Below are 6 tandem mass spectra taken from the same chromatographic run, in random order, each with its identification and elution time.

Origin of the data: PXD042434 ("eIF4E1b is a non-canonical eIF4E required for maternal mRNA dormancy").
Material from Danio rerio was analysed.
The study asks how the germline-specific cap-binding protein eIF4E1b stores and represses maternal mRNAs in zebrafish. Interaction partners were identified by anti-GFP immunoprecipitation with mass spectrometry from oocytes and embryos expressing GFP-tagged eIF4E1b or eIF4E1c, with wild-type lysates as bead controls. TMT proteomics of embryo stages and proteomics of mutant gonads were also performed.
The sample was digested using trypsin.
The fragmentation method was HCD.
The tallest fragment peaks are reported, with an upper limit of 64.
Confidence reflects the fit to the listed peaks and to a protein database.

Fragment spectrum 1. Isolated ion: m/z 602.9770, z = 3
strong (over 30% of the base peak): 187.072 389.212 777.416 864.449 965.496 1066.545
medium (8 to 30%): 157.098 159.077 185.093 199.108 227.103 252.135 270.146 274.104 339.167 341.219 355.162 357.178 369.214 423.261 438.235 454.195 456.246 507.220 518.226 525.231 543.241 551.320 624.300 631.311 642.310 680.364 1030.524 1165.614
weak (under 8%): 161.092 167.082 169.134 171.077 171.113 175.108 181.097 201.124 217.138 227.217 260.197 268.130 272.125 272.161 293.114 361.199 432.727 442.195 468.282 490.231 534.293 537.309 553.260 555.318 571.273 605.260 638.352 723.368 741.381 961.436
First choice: ADSPTAVVTTSPEQYIK
Probability: 99%
Assignments:
mz,ion
777.416,y6
389.212,y6^2+
864.449,y7
187.072,b2
1066.545,y9
965.496,y8
355.162,internal-PEQ
159.077,a2
624.300,b7-H2O
518.226,internal-PEQY
642.310,b7
551.320,y4
525.231,b6-H2O
369.214,internal-PTAV
185.093,internal-SP
680.364,y5
1165.614,y10
423.261,y3
270.146,internal-PTA
543.241,b6
157.098,internal-SP-CO
357.178,internal-SPTA
199.108,internal-PT
274.104,b3
631.311,internal-PEQYI
454.195,b5-H2O
227.103,internal-PE
252.135,internal-PTA-H2O
171.113,internal-AV
468.282,internal-PTAVV
723.368,b8-H2O
260.197,y2
167.082,internal-SP-H2O
741.381,b8
432.727,y7^2+
272.161,internal-TAV
442.195,internal-SPEQ
201.124,internal-VT
181.097,internal-PT-H2O
534.293,y4-NH3
Recorded at 72.9 min

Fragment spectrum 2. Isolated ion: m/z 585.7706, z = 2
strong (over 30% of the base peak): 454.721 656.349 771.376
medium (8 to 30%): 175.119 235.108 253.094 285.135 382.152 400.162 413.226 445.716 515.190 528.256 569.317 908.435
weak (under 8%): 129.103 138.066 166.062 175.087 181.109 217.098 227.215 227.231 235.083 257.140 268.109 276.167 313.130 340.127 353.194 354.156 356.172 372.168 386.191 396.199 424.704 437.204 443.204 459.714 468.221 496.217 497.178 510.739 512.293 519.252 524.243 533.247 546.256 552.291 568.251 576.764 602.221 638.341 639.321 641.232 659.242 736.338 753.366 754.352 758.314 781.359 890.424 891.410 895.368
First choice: DFHDSGVHTR
Probability: 99%
Assignments:
mz,ion
771.376,y7
454.721,y8^2+
656.349,y6
253.094,internal-HD
235.108,a2
400.162,b3
908.435,y8
569.317,y5
382.152,b3-H2O
175.119,y1
445.716,y8-H2O^2+
515.190,b4
413.226,y3
528.256,y9^2+
285.135,internal-FH
754.352,y7-NH3
576.764,parent-H2O^2+
753.366,y7-H2O
276.167,y2
638.341,y6-H2O
396.199,y3-NH3
257.140,internal-FH-CO
659.242,b6
758.314,b7
639.321,y6-NH3
512.293,y4
519.252,y9-H2O^2+
602.221,b5
891.410,y8-NH3
890.424,y8-H2O
552.291,y5-NH3
372.168,a3
386.191,y7^2+
641.232,b6-H2O
340.127,internal-HDS
497.178,b4-H2O
895.368,b8
Recorded at 15.5 min

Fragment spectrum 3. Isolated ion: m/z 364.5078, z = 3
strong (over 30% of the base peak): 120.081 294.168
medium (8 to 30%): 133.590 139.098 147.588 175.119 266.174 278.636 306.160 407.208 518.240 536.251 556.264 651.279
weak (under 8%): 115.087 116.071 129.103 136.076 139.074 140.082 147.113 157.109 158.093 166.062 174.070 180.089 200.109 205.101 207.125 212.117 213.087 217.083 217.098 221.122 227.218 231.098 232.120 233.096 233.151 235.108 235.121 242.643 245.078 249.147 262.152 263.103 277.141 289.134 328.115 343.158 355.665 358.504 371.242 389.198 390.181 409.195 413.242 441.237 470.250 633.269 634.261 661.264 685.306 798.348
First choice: RHFDETMR
Probability: 99%
Assignments:
mz,ion
120.081,imm(F)
294.168,b2
651.279,y5
278.636,b4^2+
536.251,y4
175.119,y1
147.588,b2^2+
407.208,y3
306.160,y2
518.240,y4-H2O
266.174,a2
556.264,b4
277.141,b2-NH3
289.134,y2-NH3
221.122,b3^2+
158.093,y1-NH3
263.103,internal-FD
633.269,y5-H2O
157.109,y1-H2O
798.348,y6
205.101,internal-TM-CO
212.117,b3-H2O^2+
441.237,b3
139.074,b2-NH3^2+
413.242,a3
685.306,b5
390.181,y3-NH3
358.504,parent-H2O^3+
343.158,b5^2+
245.078,internal-DE
389.198,y3-H2O
233.096,internal-TM
213.087,internal-ET-H2O
235.108,internal-FD-CO
231.098,internal-ET
217.083,internal-DE-CO
Recorded at 17.6 min

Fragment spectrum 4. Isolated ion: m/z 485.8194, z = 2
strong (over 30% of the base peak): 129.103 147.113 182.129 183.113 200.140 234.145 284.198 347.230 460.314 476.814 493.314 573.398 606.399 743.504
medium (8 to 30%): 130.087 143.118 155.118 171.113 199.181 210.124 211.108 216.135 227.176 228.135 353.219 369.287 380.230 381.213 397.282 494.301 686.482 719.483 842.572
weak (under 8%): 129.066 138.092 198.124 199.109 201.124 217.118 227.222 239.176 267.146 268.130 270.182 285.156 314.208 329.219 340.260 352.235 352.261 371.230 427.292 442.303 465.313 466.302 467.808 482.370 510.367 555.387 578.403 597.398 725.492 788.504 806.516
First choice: QVGLLLLSK
Probability: 99%
Assignments:
mz,ion
183.113,internal-LS-H2O
743.504,y7
234.145,y2
200.140,a2
573.398,y5
476.814,parent-H2O^2+
347.230,y3
460.314,y4
606.399,b6-H2O
284.198,internal-GLL
493.314,b5-H2O
147.113,y1
129.103,y1-H2O
143.118,internal-GL-CO
397.282,internal-GLLL
381.213,b4-NH3
216.135,y2-H2O
227.176,internal-LL
211.108,b2-NH3
210.124,b2-H2O
130.087,y1-NH3
380.230,b4-H2O
719.483,b7-H2O
228.135,b2
199.181,internal-LL-CO
171.113,internal-GL
494.301,b5-NH3
842.572,y8
686.482,y6
340.260,internal-LLL
267.146,b3-H2O
268.130,b3-NH3
329.219,y3-H2O
806.516,b8-H2O
201.124,internal-LS
725.492,y7-H2O
314.208,internal-LLS
427.292,internal-LLLS
285.156,b3
555.387,y5-H2O
442.303,y4-H2O
217.118,y2-NH3
270.182,internal-VGL
Recorded at 76.8 min

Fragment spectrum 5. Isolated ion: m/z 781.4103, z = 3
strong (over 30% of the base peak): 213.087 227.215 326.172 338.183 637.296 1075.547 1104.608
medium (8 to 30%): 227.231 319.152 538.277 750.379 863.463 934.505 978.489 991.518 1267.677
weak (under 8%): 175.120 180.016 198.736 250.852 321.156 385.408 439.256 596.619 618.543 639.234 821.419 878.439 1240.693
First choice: LGTDPTHVIGLYPDLLPSDYR
Probability: 99%
Assignments:
mz,ion
637.296,y5
338.183,y2
1075.547,y9
326.172,internal-PDL
1104.608,b11
213.087,internal-DP
1267.677,b12
991.518,b10
750.379,y6
863.463,y7
934.505,b9
978.489,y8
319.152,y5^2+
538.277,y9^2+
439.256,internal-PDLL
821.419,b8
321.156,y2-NH3
175.120,y1
Recorded at 104.0 min

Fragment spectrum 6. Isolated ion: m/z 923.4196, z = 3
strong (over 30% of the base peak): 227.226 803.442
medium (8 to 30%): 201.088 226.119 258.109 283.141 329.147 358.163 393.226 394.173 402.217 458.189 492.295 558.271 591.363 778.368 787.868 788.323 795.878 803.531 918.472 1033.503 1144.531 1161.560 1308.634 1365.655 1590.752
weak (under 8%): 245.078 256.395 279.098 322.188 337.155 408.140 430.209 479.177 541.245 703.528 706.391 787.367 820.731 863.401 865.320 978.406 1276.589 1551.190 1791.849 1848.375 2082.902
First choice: DAAAEYDELAEPQGFQDDPDVVAFR
Probability: 99%
Assignments:
mz,ion
803.442,y7
1033.503,y9
1365.655,y12
226.119,internal-PQ
795.878,y14^2+
591.363,y5
918.472,y8
393.226,y3
1161.560,y10
258.109,b3
283.141,internal-PQG
492.295,y4
1590.752,y14
201.088,internal-AE
329.147,b4
1144.531,y10-NH3
1308.634,y11
458.189,b5
558.271,internal-PQGFQ
358.163,internal-DEL
787.868,y14-NH3^2+ M+1
978.406,b9
706.391,y6
245.078,internal-DE
322.188,y2
408.140,internal-EYD
787.367,y14-NH3^2+
479.177,internal-AEYD
430.209,internal-PQGF
865.320,b8
279.098,internal-YD
Recorded at 111.6 min